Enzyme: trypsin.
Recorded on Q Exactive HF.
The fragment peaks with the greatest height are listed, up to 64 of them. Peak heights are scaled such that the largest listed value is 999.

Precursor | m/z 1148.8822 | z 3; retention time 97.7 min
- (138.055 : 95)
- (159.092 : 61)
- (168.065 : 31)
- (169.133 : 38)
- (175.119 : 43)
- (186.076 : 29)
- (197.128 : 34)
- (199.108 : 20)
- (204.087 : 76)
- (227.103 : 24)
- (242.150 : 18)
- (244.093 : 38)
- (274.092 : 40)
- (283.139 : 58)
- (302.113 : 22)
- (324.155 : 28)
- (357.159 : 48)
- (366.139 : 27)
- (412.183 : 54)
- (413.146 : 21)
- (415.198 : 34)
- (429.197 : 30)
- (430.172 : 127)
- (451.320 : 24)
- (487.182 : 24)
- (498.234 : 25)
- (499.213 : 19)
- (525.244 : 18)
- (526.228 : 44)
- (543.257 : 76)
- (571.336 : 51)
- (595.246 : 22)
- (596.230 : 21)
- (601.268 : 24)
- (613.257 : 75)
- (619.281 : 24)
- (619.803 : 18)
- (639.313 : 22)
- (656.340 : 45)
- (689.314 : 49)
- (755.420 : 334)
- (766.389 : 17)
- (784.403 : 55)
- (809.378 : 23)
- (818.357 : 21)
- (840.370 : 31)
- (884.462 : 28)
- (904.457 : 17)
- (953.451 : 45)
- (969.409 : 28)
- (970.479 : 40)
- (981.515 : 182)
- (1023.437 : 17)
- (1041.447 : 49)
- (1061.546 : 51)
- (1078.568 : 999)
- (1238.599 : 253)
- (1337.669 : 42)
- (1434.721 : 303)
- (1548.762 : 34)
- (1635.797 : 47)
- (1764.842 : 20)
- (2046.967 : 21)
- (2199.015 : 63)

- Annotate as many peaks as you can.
  y1 +R 175.119
y4 +PWI 571.336
y6 +PS 755.420
y7 +E 884.462
y8 +P 981.515
y9 +P 1078.568
y10 +C[+57.0215] 1238.599
y10++ 619.803
y11 +V 1337.669
y12 +P 1434.721
y13 +N 1548.762
y14 +S 1635.797
y15 +E 1764.842
y18 +PGQ 2046.967
b2 +QD 244.093
b3 +W 430.172
b4 +I 543.257
b5 +I 656.340
b6 +Q 784.403
b7 +W 970.479
y9-NH3 1061.546
b3-NH3 413.146
b4-H2O 525.244
b4-NH3 526.228
b5-NH3 639.313
b6-H2O 766.389
b7-NH3 953.451
PV-CO internal 169.133
PV internal 197.128
PT internal 199.108
EP internal 227.103
IQ internal 242.150
PGQ internal 283.139
DW internal 302.113
PPE internal 324.155
PVC[+57.0215] internal 357.159
EPGQ internal 412.183
DWI internal 415.198
PTTE internal 429.197
PGQES internal 499.213
PGQESN internal 613.257
imm(W) 159.092

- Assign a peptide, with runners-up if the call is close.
  QDWIIQWPTTEPGQESNPVC[+57.0215]PPEPSPWIR (confidence 99%)

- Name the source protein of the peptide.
  Kinase suppressor of ras 2 (Ksr2, M0RBD3), residues 164 to 192.

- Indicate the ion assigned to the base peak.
  You are looking at y9 at m/z 1078.568, which corresponds to the last 9 residues (PPEPSPWIR), charge 1+.

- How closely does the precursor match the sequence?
  That is an error of +0.1 ppm, since the calculated m/z is 1148.8821.

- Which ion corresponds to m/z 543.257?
  That peak, m/z 543.257, is b4: the first 4 residues (QDWI), charge 1+.